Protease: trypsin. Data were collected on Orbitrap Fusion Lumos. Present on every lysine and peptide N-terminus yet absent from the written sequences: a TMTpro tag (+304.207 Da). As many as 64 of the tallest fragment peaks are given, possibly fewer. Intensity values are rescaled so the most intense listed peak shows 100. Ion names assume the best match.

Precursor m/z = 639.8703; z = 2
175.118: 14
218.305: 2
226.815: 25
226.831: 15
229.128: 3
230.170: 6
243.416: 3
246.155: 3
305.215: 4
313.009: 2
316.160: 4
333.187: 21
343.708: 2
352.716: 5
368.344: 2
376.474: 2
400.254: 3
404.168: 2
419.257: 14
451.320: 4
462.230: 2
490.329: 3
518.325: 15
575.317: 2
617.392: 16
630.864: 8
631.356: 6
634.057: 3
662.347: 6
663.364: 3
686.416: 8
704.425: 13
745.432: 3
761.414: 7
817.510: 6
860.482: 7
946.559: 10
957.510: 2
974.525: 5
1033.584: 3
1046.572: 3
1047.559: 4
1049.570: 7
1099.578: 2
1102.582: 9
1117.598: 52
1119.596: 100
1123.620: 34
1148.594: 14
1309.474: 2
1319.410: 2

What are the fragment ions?
175.118 y1 +R, 246.155 y2 +A, 333.187 y3 +S, 462.230 y4 +E, 575.317 y5 +L, 662.347 y6 +S, 761.414 y7 +V, 860.482 y8 +V, 419.257 b1 +N, 518.325 b2 +V, 617.392 b3 +V, 704.425 b4 +S, 817.510 b5 +L, 946.559 b6 +E, 1033.584 b7 +S, 229.128 y2-NH3, 316.160 y3-NH3, 686.416 b4-H2O, 490.329 a2, 630.864 prec-H2O++, 631.356 prec-NH3++, 305.215 whole tag

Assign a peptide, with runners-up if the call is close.
NVVSLESAR
Posterior probability: 99%

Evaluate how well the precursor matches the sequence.
Calc. m/z 639.8705, error -0.3 ppm.

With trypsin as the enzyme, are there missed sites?
None.

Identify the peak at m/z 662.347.
For m/z 662.347, the assignment is y6: the last 6 residues (SLESAR), charge 1+.

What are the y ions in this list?
y1, y2, y3, y4, y5, y6, y7 and y8.